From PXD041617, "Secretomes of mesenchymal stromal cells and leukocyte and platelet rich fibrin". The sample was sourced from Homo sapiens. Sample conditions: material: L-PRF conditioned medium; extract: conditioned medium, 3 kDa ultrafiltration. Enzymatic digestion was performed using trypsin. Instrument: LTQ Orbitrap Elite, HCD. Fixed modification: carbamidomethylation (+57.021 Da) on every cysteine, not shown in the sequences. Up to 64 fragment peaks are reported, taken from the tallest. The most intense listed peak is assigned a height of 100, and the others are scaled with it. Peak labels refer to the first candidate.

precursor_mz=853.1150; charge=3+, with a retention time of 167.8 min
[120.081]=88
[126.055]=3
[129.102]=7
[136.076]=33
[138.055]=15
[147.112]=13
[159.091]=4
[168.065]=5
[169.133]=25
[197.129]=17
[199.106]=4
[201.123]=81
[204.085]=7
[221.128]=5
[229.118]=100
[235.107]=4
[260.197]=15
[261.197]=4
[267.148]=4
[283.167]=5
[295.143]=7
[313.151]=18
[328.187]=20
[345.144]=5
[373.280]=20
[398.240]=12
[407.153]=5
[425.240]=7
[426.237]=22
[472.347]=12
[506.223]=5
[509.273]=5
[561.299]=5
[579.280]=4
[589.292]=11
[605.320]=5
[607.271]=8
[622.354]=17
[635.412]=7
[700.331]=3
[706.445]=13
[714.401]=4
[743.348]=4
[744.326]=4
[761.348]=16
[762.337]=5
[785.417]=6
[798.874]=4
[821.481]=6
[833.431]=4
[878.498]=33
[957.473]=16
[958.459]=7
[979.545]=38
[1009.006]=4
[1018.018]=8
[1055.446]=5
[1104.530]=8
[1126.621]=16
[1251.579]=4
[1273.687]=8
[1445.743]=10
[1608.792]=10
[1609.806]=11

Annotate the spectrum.
120.081 imm. F | 129.102 y1-H2O | 136.076 imm. Y | 147.112 y1 | 169.133 VP-CO internal | 197.129 VP internal | 199.106 PT internal | 201.123 a2 | 229.118 b2 | 235.107 AY internal | 260.197 y2 | 267.148 FF-CO internal | 295.143 FF internal | 313.151 PTN internal | 328.187 b3 | 373.280 y3 | 407.153 GDAY internal | 425.240 b4 | 426.237 PTNL internal | 472.347 y4 | 509.273 PVPTN internal | 622.354 PVPTNL internal | 635.412 y5 | 706.445 y6 | 821.481 y7 | 878.498 y8 | 979.545 y9 | 1009.006 y18-NH3^2+ | 1126.621 y10 | 1273.687 y11 | 1445.743 y13 | 1608.792 y14 | 1609.806 y14 isotope

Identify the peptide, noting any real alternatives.
DLVPVPTNLYGDFFTGDAYVILK
Posterior probability: 0.99
Runners-up: none found